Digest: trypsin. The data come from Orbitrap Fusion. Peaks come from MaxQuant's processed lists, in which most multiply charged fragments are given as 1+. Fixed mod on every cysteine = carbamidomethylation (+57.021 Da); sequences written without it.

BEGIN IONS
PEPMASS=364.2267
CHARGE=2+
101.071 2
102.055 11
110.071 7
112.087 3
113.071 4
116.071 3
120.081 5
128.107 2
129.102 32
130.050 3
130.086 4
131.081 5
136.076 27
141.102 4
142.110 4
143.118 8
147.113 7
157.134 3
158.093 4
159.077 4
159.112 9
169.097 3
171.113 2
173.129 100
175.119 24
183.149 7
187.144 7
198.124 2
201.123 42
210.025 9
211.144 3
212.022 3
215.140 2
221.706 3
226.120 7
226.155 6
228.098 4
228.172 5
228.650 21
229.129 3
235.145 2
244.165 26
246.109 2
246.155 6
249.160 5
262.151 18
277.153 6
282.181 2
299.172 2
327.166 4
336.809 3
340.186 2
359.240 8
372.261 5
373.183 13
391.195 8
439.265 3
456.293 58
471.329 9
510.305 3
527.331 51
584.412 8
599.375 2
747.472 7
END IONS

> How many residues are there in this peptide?
The peptide is 7 residues long.

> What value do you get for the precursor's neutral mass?
(m/z − 1.00728) × 2 = 726.439 Da.

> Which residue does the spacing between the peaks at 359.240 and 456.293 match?
The difference is 97.053, which corresponds to proline (P), residue mass 97.053.

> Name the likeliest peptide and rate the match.
SLAPIAR (very likely)

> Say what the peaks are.
112.087 = imm R-NH3 | 141.102 = int. AP-CO | 158.093 = y1-NH3+ | 169.097 = int. AP | 173.129 = a2+ | 175.119 = y1+ | 183.149 = int. PI-CO | 201.123 = b2+ | 211.144 = int. PI | 228.650 = y4++ | 229.129 = y2-NH3+ | 244.165 = a3+ | 246.155 = y2+ | 282.181 = int. LAP | 359.240 = y3+ | 439.265 = y4-NH3+ | 456.293 = y4+ | 510.305 = y5-NH3+ | 527.331 = y5+

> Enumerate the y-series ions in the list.
y1, y2, y3, y4 and y5.

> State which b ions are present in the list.
b2.